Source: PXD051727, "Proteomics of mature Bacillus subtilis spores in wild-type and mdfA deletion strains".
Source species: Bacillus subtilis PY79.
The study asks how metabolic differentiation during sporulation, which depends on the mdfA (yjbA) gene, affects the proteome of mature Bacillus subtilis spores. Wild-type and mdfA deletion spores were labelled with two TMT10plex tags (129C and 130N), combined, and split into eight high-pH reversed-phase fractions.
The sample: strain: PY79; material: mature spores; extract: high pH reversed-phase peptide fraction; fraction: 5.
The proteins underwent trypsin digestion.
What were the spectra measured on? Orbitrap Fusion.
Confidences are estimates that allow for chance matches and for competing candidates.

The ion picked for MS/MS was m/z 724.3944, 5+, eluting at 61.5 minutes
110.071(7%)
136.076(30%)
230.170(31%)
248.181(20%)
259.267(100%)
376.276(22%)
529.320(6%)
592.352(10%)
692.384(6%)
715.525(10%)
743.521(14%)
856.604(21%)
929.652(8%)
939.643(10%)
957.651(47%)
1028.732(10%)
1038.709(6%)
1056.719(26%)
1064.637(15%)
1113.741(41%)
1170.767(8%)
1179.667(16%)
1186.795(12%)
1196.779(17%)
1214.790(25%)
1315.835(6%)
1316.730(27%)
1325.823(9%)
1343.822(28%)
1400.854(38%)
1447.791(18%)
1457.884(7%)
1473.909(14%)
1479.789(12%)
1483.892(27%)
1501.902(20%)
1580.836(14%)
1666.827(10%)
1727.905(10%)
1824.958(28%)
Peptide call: (+229.16)-K(+229.16)GVLTVGTEGTYEPFTYHDK(+229.16)DTDK(+229.16), probability 0.99
Monoisotopic mass: 3616.9436 Da
Precursor error: -2.2 ppm
Organism: Bacillus subtilis
Residues the ladder does not order: K1-V3, Y12-E13, K20-D21, T22-D23
Assigned peaks:
957.651 b5
1113.741 b7
1400.854 b10
230.170 tag ion
136.076 Imm-Y
1343.822 b9
1824.958 y11
1316.730 y7
1483.892 b11-H2O
1056.719 b6
1214.790 b8
376.276 y1
856.604 b4
1501.902 b11
1447.791 b20-NH3++
1196.779 b8-H2O
1179.667 y6
1064.637 y5
1580.836 y9
743.521 b3
1473.909 a11
1479.789 y8
1186.795 a8
939.643 b5-H2O
1028.732 a6
592.352 y3
1727.905 y10
715.525 a3
1325.823 b9-H2O
929.652 a5
110.071 Imm-H
1315.835 a9
1038.709 b6-H2O